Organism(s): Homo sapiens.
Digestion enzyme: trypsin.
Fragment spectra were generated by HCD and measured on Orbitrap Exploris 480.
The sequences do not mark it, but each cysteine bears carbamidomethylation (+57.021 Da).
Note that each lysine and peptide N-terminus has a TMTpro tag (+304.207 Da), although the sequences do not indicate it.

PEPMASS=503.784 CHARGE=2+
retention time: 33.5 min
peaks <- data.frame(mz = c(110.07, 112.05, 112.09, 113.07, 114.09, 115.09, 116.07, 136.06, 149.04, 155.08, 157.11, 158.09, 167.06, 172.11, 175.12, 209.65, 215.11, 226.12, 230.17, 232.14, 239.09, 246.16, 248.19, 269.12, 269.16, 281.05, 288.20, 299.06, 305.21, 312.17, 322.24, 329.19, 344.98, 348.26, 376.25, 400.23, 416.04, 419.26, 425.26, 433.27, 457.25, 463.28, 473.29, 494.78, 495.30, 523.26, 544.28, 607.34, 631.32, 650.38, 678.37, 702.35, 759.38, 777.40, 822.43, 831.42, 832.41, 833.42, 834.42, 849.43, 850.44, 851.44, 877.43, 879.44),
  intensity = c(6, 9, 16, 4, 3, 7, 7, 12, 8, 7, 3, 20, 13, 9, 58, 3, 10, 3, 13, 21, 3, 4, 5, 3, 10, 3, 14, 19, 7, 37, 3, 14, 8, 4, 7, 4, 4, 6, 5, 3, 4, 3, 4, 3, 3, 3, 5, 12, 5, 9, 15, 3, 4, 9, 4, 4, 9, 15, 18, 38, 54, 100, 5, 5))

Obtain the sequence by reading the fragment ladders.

The precursor's neutral mass is 1005.553 Da, given m/z 503.784 and charge 2+.

y ions, from the C-terminus, starting at water plus a proton (19.018):
y1 175.12: +156.10 = R
y2 232.14: +57.02 = G
y3 329.19: +97.05 = P
y4 400.23: +71.04 = A
y5 457.25: +57.02 = G
y6 544.28: +87.03 = S
y7 631.32: +87.04 = S
From the final y ion to the whole peptide (MH+): 375.24 = A with the terminal +304.21

b ladder, read from the N-terminal end, beginning with a proton (1.007):
b1 376.25: +375.24 = A with the terminal +304.21
b2 463.28: +87.03 = S
b4 607.34: +144.06 = a gap that could be G + S
b5 678.37: +71.03 = A
Going from the last b ion to the whole peptide (MH+ minus water): 310.18 = an unassigned stretch

ASSGAPGR matches; calculated mass 1005.553 Da.

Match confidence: very strong
Ion assignments: 112.09 (immonium R-NH3), 157.11 (y1-H2O), 158.09 (y1-NH3), 175.12 (y1), 215.11 (y2-NH3), 226.12 (int(GAP)), 232.14 (y2), 305.21 (tag ion), 312.17 (y3-NH3), 329.19 (y3), 348.26 (a1), 376.25 (b1), 400.23 (y4), 457.25 (y5), 463.28 (b2), 494.78 (parent-H2O(2+)), 544.28 (y6), 607.34 (b4), 631.32 (y7), 650.38 (a5), 678.37 (b5)